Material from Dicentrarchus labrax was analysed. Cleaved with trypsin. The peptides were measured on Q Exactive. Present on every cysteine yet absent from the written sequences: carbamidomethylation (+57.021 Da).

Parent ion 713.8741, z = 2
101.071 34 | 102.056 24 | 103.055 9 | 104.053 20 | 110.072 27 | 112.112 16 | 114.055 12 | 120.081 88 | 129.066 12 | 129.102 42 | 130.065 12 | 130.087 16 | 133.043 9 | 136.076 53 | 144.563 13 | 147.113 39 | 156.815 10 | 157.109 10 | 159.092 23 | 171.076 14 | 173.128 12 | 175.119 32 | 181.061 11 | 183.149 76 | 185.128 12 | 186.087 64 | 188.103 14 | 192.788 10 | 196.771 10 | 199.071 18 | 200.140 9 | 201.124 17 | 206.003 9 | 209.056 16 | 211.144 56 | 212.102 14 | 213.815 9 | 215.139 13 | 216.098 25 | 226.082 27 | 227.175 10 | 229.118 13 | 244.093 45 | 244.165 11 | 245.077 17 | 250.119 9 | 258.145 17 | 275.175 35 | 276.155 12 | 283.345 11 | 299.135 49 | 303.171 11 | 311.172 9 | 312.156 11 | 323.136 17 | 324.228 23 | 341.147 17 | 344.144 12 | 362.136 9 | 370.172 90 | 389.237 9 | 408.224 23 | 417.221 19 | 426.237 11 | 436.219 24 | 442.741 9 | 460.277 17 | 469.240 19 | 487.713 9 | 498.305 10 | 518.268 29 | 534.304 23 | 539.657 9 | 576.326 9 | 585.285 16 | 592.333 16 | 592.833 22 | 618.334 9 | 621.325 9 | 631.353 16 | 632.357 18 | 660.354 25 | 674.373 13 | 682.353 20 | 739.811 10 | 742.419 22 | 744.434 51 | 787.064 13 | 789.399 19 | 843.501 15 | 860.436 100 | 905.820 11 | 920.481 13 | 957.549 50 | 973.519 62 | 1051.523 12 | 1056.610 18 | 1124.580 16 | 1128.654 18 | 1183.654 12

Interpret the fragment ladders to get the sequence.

Since the precursor at m/z 713.8741 has charge 2+, its neutral mass is 1425.734 Da.

The y ions, taken from the C-terminus, build up from water plus a proton (19.018):
y1 147.113: +128.095 = K
y2 276.155: +129.042 = E
y3 389.237: +113.082 = L/I
y4 460.277: +71.040 = A
y6 660.354: +200.077 = a gap consistent with A + E
y7 789.399: +129.045 = E
y8 860.436: +71.037 = A
y9 973.519: +113.083 = L/I
y11 1183.654: +210.135 = a gap consistent with L/I + P
From the final y ion to the whole peptide (MH+): 243.09 = a gap consistent with D + Q, or E + N, or G + W

Start at 1.007 (a proton) and follow the b series from the N-terminus:
b2 244.093: +243.086 = a gap consistent with D + Q, or E + N, or G + W
b3 341.147: +97.054 = P

Joining the ladders at b 341.147 and y 973.519: 113.08 = L/I

These steps get as far as <243.086>PLLAE<200.077>ALEK, leaving the gaps open. Read L as L or I.

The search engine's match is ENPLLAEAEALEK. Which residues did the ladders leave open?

EN accounts for the 243.086 gap (calc. 243.086).
AE accounts for the 200.077 gap (calc. 200.080).
The whole peptide comes to 1425.735 Da, against 1425.734 measured.

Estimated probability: 99%
Peak annotations:
ion	m/z
y1+	147.113
y2+	276.155
y3+	389.237
y4+	460.277
y6+	660.354
y7+	789.399
y8+	860.436
y9+	973.519
y11+	1183.654
y11++	592.333
b2+	244.093
b3+	341.147
y1-H2O+	129.102
y1-NH3+	130.087
y2-H2O+	258.145
b2-H2O+	226.082
b3-H2O+	323.136
b4-H2O+	436.219
b6-NH3+	621.325
a1+	102.056
a2+	216.098
internal PLL	324.228
y11++ isotope	592.833